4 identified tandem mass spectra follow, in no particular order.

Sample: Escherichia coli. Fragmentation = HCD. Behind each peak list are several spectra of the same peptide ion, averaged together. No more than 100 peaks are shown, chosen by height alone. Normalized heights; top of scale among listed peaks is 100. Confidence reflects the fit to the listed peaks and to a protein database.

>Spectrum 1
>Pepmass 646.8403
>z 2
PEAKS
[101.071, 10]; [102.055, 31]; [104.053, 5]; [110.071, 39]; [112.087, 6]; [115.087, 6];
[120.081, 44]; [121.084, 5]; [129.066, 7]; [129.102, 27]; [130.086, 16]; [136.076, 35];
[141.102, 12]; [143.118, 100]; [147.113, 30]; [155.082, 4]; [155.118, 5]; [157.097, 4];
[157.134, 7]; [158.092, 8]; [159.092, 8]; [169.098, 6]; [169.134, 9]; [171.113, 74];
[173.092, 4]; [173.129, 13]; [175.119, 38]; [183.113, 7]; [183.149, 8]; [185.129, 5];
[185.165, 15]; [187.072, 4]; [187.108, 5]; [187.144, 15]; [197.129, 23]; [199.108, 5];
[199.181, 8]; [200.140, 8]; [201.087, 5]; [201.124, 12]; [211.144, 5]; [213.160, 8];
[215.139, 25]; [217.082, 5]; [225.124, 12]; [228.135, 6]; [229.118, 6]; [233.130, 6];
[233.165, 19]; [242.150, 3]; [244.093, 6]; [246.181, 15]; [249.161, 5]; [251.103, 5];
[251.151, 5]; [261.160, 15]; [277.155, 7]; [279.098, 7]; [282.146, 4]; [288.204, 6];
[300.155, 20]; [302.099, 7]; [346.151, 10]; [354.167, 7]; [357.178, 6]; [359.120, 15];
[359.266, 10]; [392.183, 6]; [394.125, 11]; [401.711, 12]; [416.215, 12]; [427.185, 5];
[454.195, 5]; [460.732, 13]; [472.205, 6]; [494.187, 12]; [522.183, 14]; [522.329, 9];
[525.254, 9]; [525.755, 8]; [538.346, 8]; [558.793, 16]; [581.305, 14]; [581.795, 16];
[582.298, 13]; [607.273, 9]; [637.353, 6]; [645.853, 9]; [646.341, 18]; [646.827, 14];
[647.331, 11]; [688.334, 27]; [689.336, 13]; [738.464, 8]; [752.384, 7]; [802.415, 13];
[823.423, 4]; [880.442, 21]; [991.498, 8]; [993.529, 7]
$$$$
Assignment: GLELGADDYLVK (prob. 99%)
Peaks accounted for: 102.055 = imm E | 129.102 = y1-H2O | 130.086 = y1-NH3 | 136.076 = imm Y | 143.118 = a2 | 147.113 = y1 | 171.113 = b2 | 242.150 = internal LGA | 244.093 = internal GAD | 246.181 = y2 | 282.146 = b3-H2O | 300.155 = b3 | 302.099 = internal ADD | 357.178 = internal LGAD | 359.120 = internal GADD | 359.266 = y3 | 392.183 = internal DYL | 394.125 = internal DDY | 522.329 = y4 | 637.353 = y5 | 752.384 = y6 | 823.423 = y7 | 880.442 = y8 | 993.529 = y9

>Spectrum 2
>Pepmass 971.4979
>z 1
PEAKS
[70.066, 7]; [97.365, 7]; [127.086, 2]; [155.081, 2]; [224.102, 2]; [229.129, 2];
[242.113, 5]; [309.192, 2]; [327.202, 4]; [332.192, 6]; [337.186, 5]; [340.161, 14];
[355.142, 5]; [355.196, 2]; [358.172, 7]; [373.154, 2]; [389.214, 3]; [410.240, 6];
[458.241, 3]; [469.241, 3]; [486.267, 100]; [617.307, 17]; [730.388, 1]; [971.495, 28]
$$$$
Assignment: GPSIMPGGQK (prob. 99%)
Peaks accounted for: 70.066 = imm P | 127.086 = a2 | 155.081 = b2 | 242.113 = b3 | 327.202 = a4 | 332.192 = y3 | 340.161 = internal PGGQ | 355.196 = b4 | 389.214 = y4 | 469.241 = y5-NH3 | 486.267 = y5 | 617.307 = y6 | 730.388 = y7 | 971.495 = precursor

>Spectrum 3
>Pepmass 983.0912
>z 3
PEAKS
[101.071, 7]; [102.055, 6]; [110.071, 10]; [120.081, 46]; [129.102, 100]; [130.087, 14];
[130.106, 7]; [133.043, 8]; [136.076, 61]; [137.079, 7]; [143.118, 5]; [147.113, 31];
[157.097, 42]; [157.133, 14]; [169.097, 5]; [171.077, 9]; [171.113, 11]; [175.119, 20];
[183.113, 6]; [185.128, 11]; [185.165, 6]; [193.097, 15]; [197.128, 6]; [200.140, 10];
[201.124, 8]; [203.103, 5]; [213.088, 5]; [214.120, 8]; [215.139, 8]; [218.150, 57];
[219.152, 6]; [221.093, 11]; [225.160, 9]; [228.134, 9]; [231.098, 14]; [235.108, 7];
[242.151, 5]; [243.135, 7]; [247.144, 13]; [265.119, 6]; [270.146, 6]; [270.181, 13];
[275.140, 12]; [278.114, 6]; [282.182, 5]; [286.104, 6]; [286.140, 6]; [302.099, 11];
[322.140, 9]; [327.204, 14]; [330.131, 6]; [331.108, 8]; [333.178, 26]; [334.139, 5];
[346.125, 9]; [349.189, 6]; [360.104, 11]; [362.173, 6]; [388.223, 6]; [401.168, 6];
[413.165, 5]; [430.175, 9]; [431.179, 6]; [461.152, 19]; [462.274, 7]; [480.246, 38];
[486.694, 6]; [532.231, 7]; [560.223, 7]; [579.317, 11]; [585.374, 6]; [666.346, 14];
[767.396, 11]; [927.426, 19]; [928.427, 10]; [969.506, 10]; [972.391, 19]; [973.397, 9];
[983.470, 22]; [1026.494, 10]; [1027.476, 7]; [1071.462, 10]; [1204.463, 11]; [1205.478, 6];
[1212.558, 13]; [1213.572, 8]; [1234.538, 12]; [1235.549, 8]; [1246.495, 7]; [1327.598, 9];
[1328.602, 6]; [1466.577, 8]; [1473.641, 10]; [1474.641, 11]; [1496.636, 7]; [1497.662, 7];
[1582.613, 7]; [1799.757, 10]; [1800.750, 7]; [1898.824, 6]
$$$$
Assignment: GVLGYTEDDVVSTDFNGEVC(ph)TSVFDAK (prob. 99%)
Peaks accounted for: 102.055 = imm E | 120.081 = imm F | 129.102 = a2 | 130.087 = y1-NH3 | 130.106 = a2 13C | 136.076 = imm Y | 137.079 = imm Y 13C | 143.118 = internal LG-CO | 147.113 = y1 | 157.097 = b2 | 171.113 = internal LG | 193.097 = internal GY-CO | 200.140 = y2-H2O | 201.124 = y2-NH3 | 203.103 = internal TE-CO | 213.088 = internal TE-H2O | 218.150 = y2 | 219.152 = internal VF-CO | 221.093 = internal GY | 231.098 = internal TE | 247.144 = internal VF | 265.119 = internal YT | 270.181 = b3 | 286.140 = internal GEV | 322.140 = internal GYT | 327.204 = b4 | 330.131 = internal DDV | 333.178 = y3 | 334.139 = internal FDA | 346.125 = internal TED | 360.104 = internal EDD | 362.173 = internal VFD | 461.152 = internal TEDD | 480.246 = y4 | 579.317 = y5 | 666.346 = y6 | 767.396 = y7 | 1898.824 = b18

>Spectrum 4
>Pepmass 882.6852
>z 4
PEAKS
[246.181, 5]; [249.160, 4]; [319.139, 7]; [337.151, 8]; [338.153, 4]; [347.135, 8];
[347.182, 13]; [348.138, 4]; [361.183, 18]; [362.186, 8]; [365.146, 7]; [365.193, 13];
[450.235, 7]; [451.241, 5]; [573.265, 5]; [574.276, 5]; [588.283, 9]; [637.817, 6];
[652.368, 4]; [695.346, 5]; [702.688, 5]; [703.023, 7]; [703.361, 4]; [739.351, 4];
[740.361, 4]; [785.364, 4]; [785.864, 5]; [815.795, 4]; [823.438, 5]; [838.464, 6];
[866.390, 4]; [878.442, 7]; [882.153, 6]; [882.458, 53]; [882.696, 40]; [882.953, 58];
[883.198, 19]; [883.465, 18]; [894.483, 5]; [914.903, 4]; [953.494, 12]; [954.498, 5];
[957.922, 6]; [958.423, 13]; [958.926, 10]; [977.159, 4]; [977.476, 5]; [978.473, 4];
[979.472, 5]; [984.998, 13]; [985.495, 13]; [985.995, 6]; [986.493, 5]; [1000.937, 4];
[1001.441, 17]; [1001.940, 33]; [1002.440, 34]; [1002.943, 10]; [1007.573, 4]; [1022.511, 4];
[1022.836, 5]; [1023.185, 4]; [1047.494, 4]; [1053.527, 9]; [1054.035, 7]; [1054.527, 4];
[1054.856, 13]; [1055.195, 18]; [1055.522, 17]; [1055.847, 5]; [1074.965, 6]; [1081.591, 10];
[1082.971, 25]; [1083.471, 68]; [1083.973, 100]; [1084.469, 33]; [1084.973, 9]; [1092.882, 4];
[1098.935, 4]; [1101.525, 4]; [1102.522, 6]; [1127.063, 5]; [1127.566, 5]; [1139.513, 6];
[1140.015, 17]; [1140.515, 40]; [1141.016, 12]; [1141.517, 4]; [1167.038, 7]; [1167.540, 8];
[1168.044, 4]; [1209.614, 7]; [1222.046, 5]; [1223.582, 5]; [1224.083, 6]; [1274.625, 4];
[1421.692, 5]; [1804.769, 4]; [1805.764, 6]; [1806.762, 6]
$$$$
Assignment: HNLPHN(deam)SLN(deam)FVFHGGSGSTAQEIKDSVSYGVVK (prob. 85%)
Peaks accounted for: 246.181 = y2 | 347.182 = b3-H2O | 365.193 = b3 | 652.368 = y6 | 702.688 = y21^3+ | 703.023 = y21^3+ 13C | 703.361 = y21^3+ 13C2 | 838.464 = y8 | 882.696 = precursor^4+ | 882.953 = precursor^4+ 13C | 883.198 = precursor^4+ 13C2 | 953.494 = y9 | 954.498 = y9 13C | 984.998 = y20^2+ | 985.495 = y20^2+ 13C | 985.995 = y20^2+ 13C2 | 986.493 = y20^2+ 13C3 | 1053.527 = y21^2+ | 1054.035 = y21^2+ 13C | 1054.527 = y21^2+ 13C2 | 1081.591 = y10 | 1127.063 = y22^2+ | 1127.566 = y22^2+ 13C